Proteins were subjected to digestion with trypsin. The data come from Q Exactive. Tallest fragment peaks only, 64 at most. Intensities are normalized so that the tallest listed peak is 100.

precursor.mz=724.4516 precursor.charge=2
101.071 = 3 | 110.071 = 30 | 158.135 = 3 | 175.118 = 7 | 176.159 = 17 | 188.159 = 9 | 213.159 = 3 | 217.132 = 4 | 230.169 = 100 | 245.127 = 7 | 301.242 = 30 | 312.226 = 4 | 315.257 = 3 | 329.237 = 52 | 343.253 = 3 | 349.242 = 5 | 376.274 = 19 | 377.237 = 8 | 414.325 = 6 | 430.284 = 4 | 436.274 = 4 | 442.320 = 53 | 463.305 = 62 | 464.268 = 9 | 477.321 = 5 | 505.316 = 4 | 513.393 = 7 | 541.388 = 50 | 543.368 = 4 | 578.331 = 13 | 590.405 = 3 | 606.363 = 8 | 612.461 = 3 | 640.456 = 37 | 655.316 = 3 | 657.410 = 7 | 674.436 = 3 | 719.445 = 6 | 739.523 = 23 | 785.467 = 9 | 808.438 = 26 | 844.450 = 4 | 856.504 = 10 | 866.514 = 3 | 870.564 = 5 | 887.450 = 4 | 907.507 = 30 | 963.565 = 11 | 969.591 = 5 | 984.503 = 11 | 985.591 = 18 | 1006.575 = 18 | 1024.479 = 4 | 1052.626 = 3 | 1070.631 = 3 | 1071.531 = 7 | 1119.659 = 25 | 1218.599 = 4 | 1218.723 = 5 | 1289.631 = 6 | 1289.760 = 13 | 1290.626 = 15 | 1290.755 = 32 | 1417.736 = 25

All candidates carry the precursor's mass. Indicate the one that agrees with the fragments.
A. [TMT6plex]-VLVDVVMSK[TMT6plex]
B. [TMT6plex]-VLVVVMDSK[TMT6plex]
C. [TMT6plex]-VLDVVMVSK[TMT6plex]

Answer: B

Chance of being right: 99%
Assigned peaks: y1 +K[TMT6plex] at 376.274 | y2 +S at 463.305 | y3 +D at 578.331 | y5 +VM at 808.438 | y6 +V at 907.507 | y7 +V at 1006.575 | y8 +L at 1119.659 | b1 +[TMT6plex]-V at 329.237 | b2 +L at 442.320 | b3 +V at 541.388 | b4 +V at 640.456 | b5 +V at 739.523 | b6 +M at 870.564 | b7 +D at 985.591 | a1 at 301.242 | a2 at 414.325 | a3 at 513.393 | a4 at 612.461 | internal LV at 213.159 | internal LVV at 312.226 | whole tag at 230.169